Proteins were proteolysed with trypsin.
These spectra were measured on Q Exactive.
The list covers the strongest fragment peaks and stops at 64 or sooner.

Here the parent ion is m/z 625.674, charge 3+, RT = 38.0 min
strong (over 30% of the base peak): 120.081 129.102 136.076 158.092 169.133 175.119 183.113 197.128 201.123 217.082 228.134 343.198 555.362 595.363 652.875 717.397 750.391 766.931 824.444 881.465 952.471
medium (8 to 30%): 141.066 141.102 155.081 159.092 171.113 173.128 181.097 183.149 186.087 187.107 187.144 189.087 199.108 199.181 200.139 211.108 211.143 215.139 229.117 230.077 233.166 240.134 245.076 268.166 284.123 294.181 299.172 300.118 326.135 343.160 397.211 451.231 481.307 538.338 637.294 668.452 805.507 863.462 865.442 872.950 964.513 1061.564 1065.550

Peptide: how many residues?
It has 16 residues.

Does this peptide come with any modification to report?
The answer is no.

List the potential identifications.
LNDVEDVERHLPGLLR
Match confidence: 99%

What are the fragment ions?
158.092	y1-NH3+
175.119	y1+
200.139	a2+
211.108	b2-NH3+
228.134	b2+
268.166	int. LPG
326.135	b3-NH3+
343.160	b3+
481.307	y8++
538.338	y5-NH3+
555.362	y5+
595.363	y10++
652.875	y11++
668.452	y6+
717.397	y12++
766.931	y13++
805.507	y7+
824.444	y14++
872.950	y15-NH3++
881.465	y15++